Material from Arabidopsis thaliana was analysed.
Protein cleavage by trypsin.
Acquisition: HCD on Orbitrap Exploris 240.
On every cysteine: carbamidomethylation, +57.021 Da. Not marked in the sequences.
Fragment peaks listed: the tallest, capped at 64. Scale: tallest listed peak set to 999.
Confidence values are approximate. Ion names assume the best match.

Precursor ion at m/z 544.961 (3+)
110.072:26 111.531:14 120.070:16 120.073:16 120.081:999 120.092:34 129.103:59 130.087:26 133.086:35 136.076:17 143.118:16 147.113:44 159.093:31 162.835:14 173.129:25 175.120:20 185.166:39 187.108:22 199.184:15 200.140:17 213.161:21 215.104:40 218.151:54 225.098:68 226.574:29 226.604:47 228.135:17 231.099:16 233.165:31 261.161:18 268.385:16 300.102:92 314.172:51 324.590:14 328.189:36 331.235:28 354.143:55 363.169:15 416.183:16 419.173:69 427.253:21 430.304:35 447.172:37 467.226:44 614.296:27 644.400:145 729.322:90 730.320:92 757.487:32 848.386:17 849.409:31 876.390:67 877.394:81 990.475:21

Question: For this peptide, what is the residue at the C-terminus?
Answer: Lysine (K).

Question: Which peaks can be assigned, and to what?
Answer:
- y(1) +K, 147.113
- y(2) +A, 218.151
- y(3) +L, 331.235
- y(4) +V, 430.304
- y(6) +VD, 644.400
- y(7) +I, 757.487
- y(11)+++, 427.253
- b(2) +SH, 225.098
- b(3) +E, 354.143
- b(4) +L, 467.226
- b(5) +F, 614.296
- b(6) +D, 729.322
- b(7) +F, 876.390
- y(1)-H2O, 129.103
- y(1)-NH3, 130.087
- y(2)-H2O, 200.140
- int. IV-CO, 185.166
- int. VD-CO, 187.108
- int. IV, 213.161
- int. VD, 215.104
- int. LF-CO, 233.165
- int. LF, 261.161
- int. VDV, 314.172
- int. IVD, 328.189
- immonium H, 110.072
- immonium F, 120.081

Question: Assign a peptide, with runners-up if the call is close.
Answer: SHELFDFIVDVLAK
Estimated confidence: 99%